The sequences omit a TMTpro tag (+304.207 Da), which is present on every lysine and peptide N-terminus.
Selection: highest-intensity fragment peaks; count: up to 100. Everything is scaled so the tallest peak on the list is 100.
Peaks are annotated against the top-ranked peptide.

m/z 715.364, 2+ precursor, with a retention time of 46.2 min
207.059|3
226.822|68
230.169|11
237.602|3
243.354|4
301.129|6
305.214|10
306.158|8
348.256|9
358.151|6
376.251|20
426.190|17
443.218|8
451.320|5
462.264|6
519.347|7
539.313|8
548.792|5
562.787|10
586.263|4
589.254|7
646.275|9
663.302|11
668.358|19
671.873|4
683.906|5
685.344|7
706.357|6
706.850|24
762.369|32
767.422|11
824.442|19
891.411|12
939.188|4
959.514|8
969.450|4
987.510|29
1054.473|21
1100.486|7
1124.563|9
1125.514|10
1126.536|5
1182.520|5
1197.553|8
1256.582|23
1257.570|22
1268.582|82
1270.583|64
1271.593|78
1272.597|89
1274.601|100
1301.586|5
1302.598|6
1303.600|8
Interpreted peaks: {"y2 +MR": 306.158, "y3 +H": 443.218, "y5 +GY": 663.302, "y6 +V": 762.369, "y7 +E": 891.411, "y8 +Y": 1054.473, "b1 +A": 376.251, "b2 +Y": 539.313, "b3 +E": 668.358, "b4 +V": 767.422, "b5 +G": 824.442, "b6 +Y": 987.510, "b7 +H": 1124.563, "b7(2+)": 562.787, "y3-NH3": 426.190, "y4-NH3": 589.254, "y5-NH3": 646.275, "a1": 348.256, "a6": 959.514, "precursor-H2O(2+)": 706.357, "precursor-NH3(2+)": 706.850, "GYH internal": 358.151, "tag ion": 305.214}
Top hit: AYEVGYHMR
Estimated confidence: 0.99
Molecular formula: C58[13C]7H97N15[15N]2O17S; Calculated mass: 1428.7145 Da; Share of listed intensity explained: 32%; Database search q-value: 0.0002; Species: Bdellovibrio bacteriovorus; Order not fixed by the main ion series: M8-R9

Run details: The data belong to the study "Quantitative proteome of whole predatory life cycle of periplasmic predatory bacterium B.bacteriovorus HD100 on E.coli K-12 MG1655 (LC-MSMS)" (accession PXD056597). The sample was obtained from Bdellovibrio bacteriovorus HD100. The sample: strain: HD100 and K-12 MG1655; material: cell pellet; genotype: wild type; medium: Ca/HEPES buffer. The enzyme used for digestion was trypsin. Acquisition was done on Orbitrap Fusion Lumos.